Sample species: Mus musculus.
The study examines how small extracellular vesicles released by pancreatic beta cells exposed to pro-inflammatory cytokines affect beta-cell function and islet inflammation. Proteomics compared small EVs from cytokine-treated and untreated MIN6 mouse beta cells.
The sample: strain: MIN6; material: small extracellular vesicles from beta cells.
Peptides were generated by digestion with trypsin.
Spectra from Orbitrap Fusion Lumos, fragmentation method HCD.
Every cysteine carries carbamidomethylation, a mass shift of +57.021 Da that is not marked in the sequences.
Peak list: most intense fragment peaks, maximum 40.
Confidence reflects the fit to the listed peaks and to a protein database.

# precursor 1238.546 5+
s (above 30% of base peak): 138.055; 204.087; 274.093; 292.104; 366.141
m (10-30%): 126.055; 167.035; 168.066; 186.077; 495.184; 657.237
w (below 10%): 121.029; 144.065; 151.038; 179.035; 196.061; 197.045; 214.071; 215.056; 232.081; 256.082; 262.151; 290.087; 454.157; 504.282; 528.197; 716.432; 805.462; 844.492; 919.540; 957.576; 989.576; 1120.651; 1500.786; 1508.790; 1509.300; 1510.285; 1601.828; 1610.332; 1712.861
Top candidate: VVHAVEVALATFNAESNGSYLQLVEISR with an N-glycan of about 3172 Da, composition not settled
Certainty: 90%
Observed mass: 6187.694 Da
Matched peaks: y2 (262.15); y4 (504.28); y6 (716.43); y7 (844.49); y8 (957.58); y9 (1120.65); b8 (805.46); b10 (989.58); oxonium HexNAc fragment (138.06); oxonium HexNAc fragment (144.07); oxonium HexNAc-2H2O (168.07); oxonium HexNAc-H2O (186.08); oxonium HexNAc (204.09); oxonium HexHexNAc (366.14); oxonium Hex2HexNAc (528.20); Y0^2 (1508.79); Y1^2 (1610.33); Y0^2 13C (1509.30)